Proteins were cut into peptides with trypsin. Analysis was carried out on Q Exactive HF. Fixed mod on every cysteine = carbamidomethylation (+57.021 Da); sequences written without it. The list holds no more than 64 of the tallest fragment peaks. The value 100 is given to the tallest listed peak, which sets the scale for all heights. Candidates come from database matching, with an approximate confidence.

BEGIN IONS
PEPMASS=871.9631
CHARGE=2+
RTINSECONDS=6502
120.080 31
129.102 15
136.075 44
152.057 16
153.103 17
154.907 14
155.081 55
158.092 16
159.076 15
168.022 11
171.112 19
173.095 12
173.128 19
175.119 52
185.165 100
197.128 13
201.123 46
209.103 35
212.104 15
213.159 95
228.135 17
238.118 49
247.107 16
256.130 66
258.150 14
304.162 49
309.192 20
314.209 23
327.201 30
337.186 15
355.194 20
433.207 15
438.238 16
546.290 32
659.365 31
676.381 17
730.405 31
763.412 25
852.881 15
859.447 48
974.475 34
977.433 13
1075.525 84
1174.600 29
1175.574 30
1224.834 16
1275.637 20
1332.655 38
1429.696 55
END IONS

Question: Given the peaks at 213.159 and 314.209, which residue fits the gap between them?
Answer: The spacing comes out at 101.050. That corresponds to threonine (T), residue mass 101.048.

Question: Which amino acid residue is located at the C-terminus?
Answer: It is arginine (R).

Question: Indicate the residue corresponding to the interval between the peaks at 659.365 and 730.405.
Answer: The residue matching the gap of 71.040 is alanine (A), residue mass 71.037.

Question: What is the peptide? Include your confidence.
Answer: IVTPGTVTDEALLEER
Chance of being right: 99%

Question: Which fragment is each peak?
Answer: int PG (155.081) | y1-NH3 (158.092) | int GT (159.076) | int VT-CO (173.128) | y1 (175.119) | a2 (185.165) | int VT (201.123) | b2 (213.159) | int TPG-H2O (238.118) | int TPG (256.130) | y2 (304.162) | b3 (314.209) | int VTPG (355.194) | y3 (433.207) | y4 (546.290) | y5 (659.365) | y6 (730.405) | y7 (859.447) | y8 (974.475) | y9 (1075.525) | y10 (1174.600) | y11 (1275.637) | y12 (1332.655) | y13 (1429.696)

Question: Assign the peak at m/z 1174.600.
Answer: m/z 1174.600 is assigned as y10, that is, the last 10 residues (VTDEALLEER), charge 1+.

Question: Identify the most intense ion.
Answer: The peak at m/z 185.165 is assigned to a2, which represents the first 2 residues (IV), charge 1+, minus CO.

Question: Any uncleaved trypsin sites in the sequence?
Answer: None present.

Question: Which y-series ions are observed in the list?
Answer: y1, y2, y3, y4, y5, y6, y7, y8, y9, y10, y11, y12 and y13.